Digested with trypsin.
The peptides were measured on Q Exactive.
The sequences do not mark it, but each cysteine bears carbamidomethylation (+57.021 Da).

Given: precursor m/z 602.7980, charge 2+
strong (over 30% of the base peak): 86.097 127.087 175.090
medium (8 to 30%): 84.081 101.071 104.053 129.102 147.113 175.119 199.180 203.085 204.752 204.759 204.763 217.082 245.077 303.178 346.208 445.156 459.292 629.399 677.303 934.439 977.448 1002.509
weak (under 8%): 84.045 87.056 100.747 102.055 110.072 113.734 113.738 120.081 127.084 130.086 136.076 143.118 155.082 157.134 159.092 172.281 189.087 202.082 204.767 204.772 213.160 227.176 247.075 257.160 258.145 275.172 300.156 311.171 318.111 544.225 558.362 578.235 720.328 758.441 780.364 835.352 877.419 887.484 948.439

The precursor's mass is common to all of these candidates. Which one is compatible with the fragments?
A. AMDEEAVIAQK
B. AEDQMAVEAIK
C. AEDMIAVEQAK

Selected: A, AMDEEAVIAQK. Number of matched b and y ions: 11 for A, 1 for B and 3 for C.

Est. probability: 99%
Assigned peaks:
immonium E-H2O 84.045
immonium K-NH3 84.081
immonium L/I 86.097
immonium Q 101.071
immonium E 102.055
immonium M 104.053
y1-H2O 129.102
y1-NH3 130.086
y1 147.113
a2 175.090
b2 203.085
VI internal 213.160
DE-CO internal 217.082
DE internal 245.077
MD internal 247.075
y2-H2O 257.160
y2-NH3 258.145
y2 275.172
EAV internal 300.156
b3 318.111
y3 346.208
DEEA internal 445.156
y4 459.292
y5 558.362
y6 629.399
y7 758.441
y8 887.484
y9 1002.509